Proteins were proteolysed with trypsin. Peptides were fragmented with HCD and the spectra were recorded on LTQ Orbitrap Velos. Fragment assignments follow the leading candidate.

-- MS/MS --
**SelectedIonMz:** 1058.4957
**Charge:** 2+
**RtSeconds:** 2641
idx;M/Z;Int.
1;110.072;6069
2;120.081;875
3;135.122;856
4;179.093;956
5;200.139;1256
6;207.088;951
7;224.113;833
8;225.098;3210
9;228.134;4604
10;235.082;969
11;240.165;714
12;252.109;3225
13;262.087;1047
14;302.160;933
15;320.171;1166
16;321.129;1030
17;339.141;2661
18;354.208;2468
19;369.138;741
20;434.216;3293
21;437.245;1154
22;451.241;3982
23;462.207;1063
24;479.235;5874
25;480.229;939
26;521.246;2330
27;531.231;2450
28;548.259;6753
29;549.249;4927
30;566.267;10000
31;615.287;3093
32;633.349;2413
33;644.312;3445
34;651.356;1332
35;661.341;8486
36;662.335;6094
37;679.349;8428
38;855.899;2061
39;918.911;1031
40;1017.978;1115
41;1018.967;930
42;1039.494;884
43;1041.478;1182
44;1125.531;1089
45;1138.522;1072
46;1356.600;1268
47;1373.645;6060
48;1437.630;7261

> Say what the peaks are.
imm(H) 110.072 | imm(F) 120.081 | y1-H2O+ 135.122 | a2+ 200.139 | internal HS-H2O 207.088 | internal NH-CO 224.113 | internal HS 225.098 | b2+ 228.134 | y2+ 240.165 | internal NH 252.109 | internal NM[Oxidation] 262.087 | internal NHS-H2O 321.129 | internal NHS 339.141 | y3+ 354.208 | y4-CH4SO+ 437.245 | a4+ 451.241 | b4-NH3+ 462.207 | b4+ 479.235 | b5-H2O+ 548.259 | b5+ 566.267 | y5+ 615.287 | a6+ 651.356 | b6-H2O+ 661.341 | b6+ 679.349 | b10+ 1125.531 | y9+ 1138.522 | b12+ 1373.645 | y12+ 1437.630

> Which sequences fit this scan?
NLNHSLPSDFTFQNM[Oxidation]NSK[Label:13C(6)]
Reliability: confident

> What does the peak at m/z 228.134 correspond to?
The ion b2+ gives the peak at m/z 228.134; it corresponds to the first 2 residues (NL), charge 1+.

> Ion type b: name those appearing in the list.
b2, b4, b5, b6, b10 and b12.

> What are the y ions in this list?
y2, y3, y5, y9 and y12.